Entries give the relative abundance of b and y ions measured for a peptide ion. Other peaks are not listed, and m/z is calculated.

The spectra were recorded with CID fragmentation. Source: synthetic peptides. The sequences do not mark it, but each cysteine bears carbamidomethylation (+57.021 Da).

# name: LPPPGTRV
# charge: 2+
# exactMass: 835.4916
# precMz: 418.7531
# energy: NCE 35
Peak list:
211.144, 28.00 (b2);
265.158, 2.00 (y5²⁺);
274.187, 1.00 (y2);
308.197, 4.00 (b3);
313.685, 79.98 (y6²⁺);
360.214, 11.00 (b7²⁺);
362.211, 68.99 (y7²⁺);
405.250, 1.00 (b4);
529.309, 11.00 (y5);
563.319, 3.00 (b6);
626.362, 100.00 (y6);
719.420, 4.00 (b7)
$$$$

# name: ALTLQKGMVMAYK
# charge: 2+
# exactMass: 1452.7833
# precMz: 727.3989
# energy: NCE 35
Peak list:
286.176, 16.00 (b3);
310.176, 17.00 (y2);
371.685, 3.00 (y6²⁺);
381.213, 30.00 (y3);
399.260, 5.00 (b4);
400.196, 2.00 (y7²⁺);
464.243, 2.00 (y8²⁺);
471.776, 3.00 (b9²⁺);
512.254, 22.00 (y4);
527.319, 10.00 (b5);
528.272, 6.00 (y9²⁺);
537.296, 2.00 (b10²⁺);
572.815, 2.00 (b11²⁺);
584.815, 13.00 (y10²⁺);
611.322, 13.00 (y5);
635.338, 77.98 (y11²⁺);
654.346, 6.00 (b12²⁺);
655.414, 7.00 (b6);
691.880, 10.00 (y12²⁺);
712.435, 12.00 (b7);
742.363, 8.00 (y6);
799.384, 100.00 (y7);
843.476, 8.00 (b8);
927.479, 60.99 (y8);
942.544, 15.00 (b9);
1055.538, 34.01 (y9);
1073.585, 12.00 (b10);
1144.622, 26.00 (b11);
1168.622, 12.00 (y10);
1269.669, 9.00 (y11);
1307.685, 15.00 (b12)
$$$$

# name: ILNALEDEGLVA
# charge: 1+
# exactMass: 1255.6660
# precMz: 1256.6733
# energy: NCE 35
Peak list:
654.382, 1.00 (b6);
769.409, 2.00 (b7);
898.452, 4.00 (b8);
955.473, 11.00 (b9);
1068.557, 46.00 (b10);
1167.626, 100.00 (b11)
$$$$

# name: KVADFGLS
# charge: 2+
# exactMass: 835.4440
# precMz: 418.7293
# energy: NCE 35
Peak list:
219.134, 3.00 (y2);
228.171, 2.00 (b2);
276.155, 3.00 (y3);
299.208, 8.00 (b3);
366.208, 26.00 (b7²⁺);
423.224, 2.00 (y4);
538.251, 7.00 (y5);
561.303, 8.00 (b5);
609.288, 3.00 (y6);
618.325, 18.01 (b6);
731.409, 100.00 (b7)
$$$$

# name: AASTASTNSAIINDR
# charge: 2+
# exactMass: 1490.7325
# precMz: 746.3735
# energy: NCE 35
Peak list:
290.146, 6.12 (y2);
331.161, 3.06 (b4);
402.198, 14.28 (b5);
404.189, 53.08 (y3);
489.230, 3.06 (b6);
502.262, 1.02 (y9²⁺);
517.273, 100.00 (y4);
545.778, 1.02 (y10²⁺);
581.297, 2.04 (y11²⁺);
590.278, 5.10 (b7);
630.357, 38.77 (y5);
631.820, 18.37 (y12²⁺);
675.336, 18.37 (y13²⁺);
701.394, 21.42 (y6);
704.321, 9.19 (b8);
710.855, 7.14 (y14²⁺);
788.426, 29.59 (y7);
791.353, 7.14 (b9);
862.390, 10.21 (b10);
902.469, 31.64 (y8);
975.474, 30.62 (b11);
1003.517, 27.54 (y9);
1088.558, 20.41 (b12);
1090.549, 70.41 (y10);
1161.586, 14.28 (y11);
1202.601, 4.08 (b13);
1262.634, 1.02 (y12);
1317.628, 4.08 (b14)
$$$$

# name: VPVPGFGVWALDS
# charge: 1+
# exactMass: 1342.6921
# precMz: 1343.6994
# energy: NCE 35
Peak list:
597.340, 2.00 (b6);
654.361, 4.00 (b7);
753.429, 9.00 (b8);
939.509, 4.00 (b9);
1010.546, 14.00 (b10);
1048.510, 100.00 (y10);
1123.630, 20.00 (b11);
1147.578, 10.00 (y11);
1238.657, 36.01 (b12);
1244.631, 4.00 (y12)
$$$$

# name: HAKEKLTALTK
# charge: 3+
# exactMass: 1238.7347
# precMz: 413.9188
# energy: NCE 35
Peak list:
147.113, 9.75 (y1);
169.103, 9.75 (b3²⁺);
181.126, 9.75 (y3²⁺);
209.103, 21.95 (b2);
216.644, 4.88 (y4²⁺);
233.624, 7.32 (b4²⁺);
248.160, 14.64 (y2);
267.168, 4.88 (y5²⁺);
297.672, 87.79 (b5²⁺);
323.710, 7.32 (y6²⁺);
337.198, 9.75 (b3);
354.214, 73.19 (b6²⁺);
361.245, 21.95 (y3);
387.758, 34.16 (y7²⁺);
404.737, 100.00 (b7²⁺);
432.282, 26.83 (y4);
440.256, 9.75 (b8²⁺);
452.279, 9.75 (y8²⁺);
466.241, 17.08 (b4);
496.798, 87.79 (b9²⁺);
516.327, 39.01 (y9²⁺);
533.329, 80.47 (y5);
547.322, 58.54 (b10²⁺);
551.845, 46.34 (y10²⁺);
594.336, 9.75 (b5);
646.413, 34.16 (y6);
707.420, 2.44 (b6)
$$$$

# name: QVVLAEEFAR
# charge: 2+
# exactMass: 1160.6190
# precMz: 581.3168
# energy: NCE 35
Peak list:
175.119, 7.00 (y1);
228.134, 12.00 (b2);
246.156, 5.00 (y2);
327.203, 11.00 (b3);
393.224, 17.00 (y3);
418.219, 12.00 (y7²⁺);
440.287, 8.00 (b4);
467.753, 27.00 (y8²⁺);
511.324, 6.00 (b5);
517.287, 52.98 (y9²⁺);
522.267, 41.99 (y4);
640.366, 4.00 (b6);
651.310, 75.00 (y5);
722.347, 100.00 (y6);
769.409, 2.00 (b7);
835.431, 48.00 (y7);
916.477, 3.00 (b8);
934.499, 68.02 (y8);
987.515, 7.00 (b9)
$$$$

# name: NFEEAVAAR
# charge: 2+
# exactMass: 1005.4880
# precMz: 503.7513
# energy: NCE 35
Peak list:
175.119, 5.00 (y1);
244.153, 4.00 (y5²⁺);
246.156, 9.00 (y2);
262.119, 34.01 (b2);
317.193, 27.00 (y3);
373.196, 3.00 (y7²⁺);
391.161, 20.00 (b3);
416.262, 20.00 (y4);
446.730, 16.00 (y8²⁺);
487.299, 30.00 (y5);
520.204, 9.00 (b4);
591.241, 10.00 (b5);
616.341, 40.99 (y6);
690.309, 17.00 (b6);
745.384, 100.00 (y7);
761.346, 7.00 (b7);
832.384, 4.00 (b8);
892.452, 2.00 (y8)
$$$$

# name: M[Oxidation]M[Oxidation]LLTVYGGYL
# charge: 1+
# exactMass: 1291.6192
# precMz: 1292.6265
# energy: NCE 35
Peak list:
408.162, 10.71 (b3);
521.246, 14.28 (b4);
572.271, 12.50 (y5);
622.294, 16.08 (b5);
671.340, 10.71 (y6);
721.362, 28.56 (b6);
772.388, 25.00 (y7);
884.426, 23.22 (b7);
885.472, 10.71 (y8);
941.447, 17.86 (b8);
998.556, 48.22 (y9);
1145.591, 1.79 (y10);
1161.532, 100.00 (b10)
$$$$

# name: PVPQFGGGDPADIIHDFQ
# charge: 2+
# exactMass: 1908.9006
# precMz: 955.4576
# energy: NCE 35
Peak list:
546.231, 4.00 (y4);
659.315, 14.00 (y5);
751.375, 1.00 (b15²⁺);
772.399, 4.00 (y6);
808.871, 3.00 (y15²⁺);
855.400, 8.00 (b9);
857.397, 100.00 (y16²⁺);
882.423, 5.00 (b17²⁺);
887.426, 2.00 (y7);
1055.516, 21.00 (y9);
1138.516, 3.00 (b12);
1170.543, 1.00 (y10);
1227.564, 1.00 (y11);
1251.600, 1.00 (b13);
1284.585, 2.00 (y12);
1341.607, 5.00 (y13);
1364.684, 2.00 (b14);
1488.675, 4.00 (y14);
1713.787, 2.00 (y16)
$$$$

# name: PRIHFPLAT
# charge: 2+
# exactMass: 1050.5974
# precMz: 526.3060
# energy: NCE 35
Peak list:
326.190, 2.00 (b5²⁺);
374.716, 12.00 (b6²⁺);
401.239, 14.00 (y4);
431.258, 42.99 (b7²⁺);
466.777, 100.00 (b8²⁺);
504.304, 16.00 (b4);
548.308, 6.00 (y5);
651.373, 28.00 (b5);
861.509, 2.00 (b7);
932.547, 2.00 (b8)
$$$$

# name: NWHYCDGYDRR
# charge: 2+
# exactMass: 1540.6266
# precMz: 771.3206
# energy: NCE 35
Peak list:
301.130, 6.00 (b2);
331.220, 43.99 (y2);
333.670, 2.00 (y5²⁺);
438.188, 13.00 (b3);
548.701, 1.00 (b8²⁺);
552.730, 1.00 (y8²⁺);
601.252, 17.00 (b4);
606.214, 5.00 (b9²⁺);
609.310, 4.00 (y4);
621.259, 18.01 (y9²⁺);
666.332, 85.01 (y5);
684.265, 3.00 (b10²⁺);
714.299, 10.00 (y10²⁺);
761.282, 28.00 (b5);
876.309, 100.00 (b6);
933.331, 2.00 (b7);
941.389, 3.00 (y7);
1096.394, 3.00 (b8);
1104.453, 4.00 (y8);
1211.421, 71.00 (b9);
1241.512, 1.00 (y9);
1367.522, 10.00 (b10)
$$$$